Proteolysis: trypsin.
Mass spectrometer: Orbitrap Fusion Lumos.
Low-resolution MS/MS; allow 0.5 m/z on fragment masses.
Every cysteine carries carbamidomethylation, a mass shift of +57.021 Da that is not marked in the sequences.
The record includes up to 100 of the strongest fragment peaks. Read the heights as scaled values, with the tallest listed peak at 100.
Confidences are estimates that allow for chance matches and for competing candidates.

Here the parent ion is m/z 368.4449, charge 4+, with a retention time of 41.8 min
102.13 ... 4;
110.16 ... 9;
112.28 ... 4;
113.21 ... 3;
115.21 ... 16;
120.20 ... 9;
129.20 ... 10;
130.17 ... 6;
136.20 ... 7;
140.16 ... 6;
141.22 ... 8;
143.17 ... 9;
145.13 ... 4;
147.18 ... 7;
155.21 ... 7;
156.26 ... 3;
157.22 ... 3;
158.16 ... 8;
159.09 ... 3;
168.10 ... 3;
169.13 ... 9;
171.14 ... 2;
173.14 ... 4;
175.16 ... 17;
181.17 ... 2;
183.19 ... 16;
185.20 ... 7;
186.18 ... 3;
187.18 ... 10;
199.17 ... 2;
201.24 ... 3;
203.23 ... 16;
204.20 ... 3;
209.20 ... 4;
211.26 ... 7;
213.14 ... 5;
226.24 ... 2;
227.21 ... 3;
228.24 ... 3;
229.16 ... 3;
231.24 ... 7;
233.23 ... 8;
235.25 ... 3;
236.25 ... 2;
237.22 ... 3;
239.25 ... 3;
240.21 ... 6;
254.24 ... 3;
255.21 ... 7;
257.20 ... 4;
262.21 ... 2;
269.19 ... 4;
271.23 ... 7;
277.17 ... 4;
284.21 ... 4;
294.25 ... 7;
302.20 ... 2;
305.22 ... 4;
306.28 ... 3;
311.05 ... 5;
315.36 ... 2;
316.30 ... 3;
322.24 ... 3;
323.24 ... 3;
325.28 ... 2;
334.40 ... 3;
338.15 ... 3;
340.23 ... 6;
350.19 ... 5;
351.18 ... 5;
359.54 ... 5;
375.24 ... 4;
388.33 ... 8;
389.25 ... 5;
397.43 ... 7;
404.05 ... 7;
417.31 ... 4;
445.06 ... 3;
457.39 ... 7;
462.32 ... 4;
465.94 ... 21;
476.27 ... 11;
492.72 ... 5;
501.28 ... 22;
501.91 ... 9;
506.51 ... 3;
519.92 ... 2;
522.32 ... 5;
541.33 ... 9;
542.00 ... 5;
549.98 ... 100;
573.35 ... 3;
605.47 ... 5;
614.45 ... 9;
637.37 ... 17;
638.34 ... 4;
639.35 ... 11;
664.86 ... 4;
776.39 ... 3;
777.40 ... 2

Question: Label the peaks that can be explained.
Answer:
y1 175.16
y2 322.24
y5 637.37
y7^2 465.94
y8^2 501.28
y9^2 549.98
y10^2 614.45
b2 143.17
b4^2 187.18
b6 541.33
a2 115.21
immonium H 110.16
immonium F 120.20
y5 13C 638.34

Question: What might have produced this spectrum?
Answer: AATEPAHRPAFFR, probability 0.99

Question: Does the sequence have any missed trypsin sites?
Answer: Zero.

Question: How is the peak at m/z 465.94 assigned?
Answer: You are looking at y7^2 at m/z 465.94, which corresponds to the last 7 residues (HRPAFFR), charge 2+.

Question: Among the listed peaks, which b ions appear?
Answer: b2, b4 and b6.

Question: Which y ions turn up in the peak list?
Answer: y1, y2, y5, y7, y8, y9 and y10.